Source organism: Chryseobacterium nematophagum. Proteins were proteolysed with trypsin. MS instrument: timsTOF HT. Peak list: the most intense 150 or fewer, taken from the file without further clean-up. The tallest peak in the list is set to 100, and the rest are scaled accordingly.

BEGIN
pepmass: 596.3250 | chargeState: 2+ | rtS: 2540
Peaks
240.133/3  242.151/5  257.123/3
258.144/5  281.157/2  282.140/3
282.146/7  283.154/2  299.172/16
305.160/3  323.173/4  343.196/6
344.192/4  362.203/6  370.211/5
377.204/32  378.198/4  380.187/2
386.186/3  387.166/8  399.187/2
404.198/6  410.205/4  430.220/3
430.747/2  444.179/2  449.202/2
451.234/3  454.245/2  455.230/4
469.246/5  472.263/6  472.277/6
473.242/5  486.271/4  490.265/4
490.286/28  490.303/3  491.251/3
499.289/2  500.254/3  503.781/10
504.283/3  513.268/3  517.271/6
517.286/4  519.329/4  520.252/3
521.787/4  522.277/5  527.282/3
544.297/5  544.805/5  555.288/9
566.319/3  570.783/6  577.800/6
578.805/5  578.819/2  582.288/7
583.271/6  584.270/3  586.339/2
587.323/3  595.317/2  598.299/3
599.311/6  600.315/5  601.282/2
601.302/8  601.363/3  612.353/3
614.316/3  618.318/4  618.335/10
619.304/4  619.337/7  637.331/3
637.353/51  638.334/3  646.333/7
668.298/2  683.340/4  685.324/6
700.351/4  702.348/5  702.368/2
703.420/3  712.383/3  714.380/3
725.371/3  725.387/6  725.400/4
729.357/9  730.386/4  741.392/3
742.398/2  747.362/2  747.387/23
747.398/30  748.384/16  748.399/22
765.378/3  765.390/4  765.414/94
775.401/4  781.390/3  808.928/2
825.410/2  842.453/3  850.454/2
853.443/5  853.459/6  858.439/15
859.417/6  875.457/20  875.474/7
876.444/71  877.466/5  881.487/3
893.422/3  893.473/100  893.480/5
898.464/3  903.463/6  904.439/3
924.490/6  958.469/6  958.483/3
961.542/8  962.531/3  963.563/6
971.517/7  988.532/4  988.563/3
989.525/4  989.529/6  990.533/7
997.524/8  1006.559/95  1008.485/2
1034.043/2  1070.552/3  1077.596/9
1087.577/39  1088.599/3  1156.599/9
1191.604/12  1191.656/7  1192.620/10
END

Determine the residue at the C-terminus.
Lysine, i.e. K.

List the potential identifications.
1. NALQQFLTEK (prob. 0.99)

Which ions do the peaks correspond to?
242.151: int LQ | 257.123: int QQ | 258.144: y2-H2O+ | 281.157: b3-H2O+ | 282.146: b3-NH3+ | 299.172: b3+ | 370.211: int LQQ | 377.204: y3+ | 410.205: b4-NH3+ | 472.277: y4-H2O+ | 490.265: int QFLT | 490.286: y4+ | 491.251: int FLTE | 503.781: y8++ | 504.283: y8++ isotope | 555.288: b5+ | 587.323: precursor-H2O++ | 637.353: y5+ | 685.324: b6-NH3+ | 702.348: b6+ | 747.398: y6-H2O+ | 748.399: y6-H2O+ isotope | 765.414: y6+ | 875.457: y7-H2O+ | 876.444: y7-NH3+ | 893.473: y7+ | 989.529: y8-NH3+ | 990.533: y8-NH3+ isotope | 1006.559: y8+ | 1077.596: y9+

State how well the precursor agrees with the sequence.
Calc. m/z 596.3220, error +5.0 ppm.